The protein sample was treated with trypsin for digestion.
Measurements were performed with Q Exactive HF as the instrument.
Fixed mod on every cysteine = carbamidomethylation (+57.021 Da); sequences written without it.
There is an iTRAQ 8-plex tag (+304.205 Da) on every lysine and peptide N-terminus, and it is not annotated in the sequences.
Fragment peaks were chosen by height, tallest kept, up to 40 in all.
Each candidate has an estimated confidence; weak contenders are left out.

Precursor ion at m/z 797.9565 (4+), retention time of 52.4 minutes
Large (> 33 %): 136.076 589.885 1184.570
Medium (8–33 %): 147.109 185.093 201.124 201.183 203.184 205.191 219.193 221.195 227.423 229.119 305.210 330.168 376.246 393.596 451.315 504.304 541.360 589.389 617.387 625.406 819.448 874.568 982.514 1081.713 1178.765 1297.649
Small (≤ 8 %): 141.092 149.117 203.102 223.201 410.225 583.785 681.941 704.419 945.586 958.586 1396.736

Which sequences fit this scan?
AQLSDYSDIVTTLDLAPPTKK
Certainty: 99%
Alternatives: n/a

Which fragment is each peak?
  136.076 Imm-Y
  185.093 int(TT-H2O)
  201.124 int(LS)
  203.102 int(TT)
  229.119 int(DI)
  305.210 cleaved tag
  376.246 b_1
  393.596 y_5+++
  451.315 y_1
  504.304 b_2
  541.360 y_4++
  589.389 a_3
  589.885 y_5++
  617.387 b_3
  625.406 y_6++
  681.941 y_7++
  704.419 b_4
  819.448 b_5
  982.514 b_6
  1081.713 y_4
  1178.765 y_5
  1184.570 b_8
  1297.649 b_9
  1396.736 b_10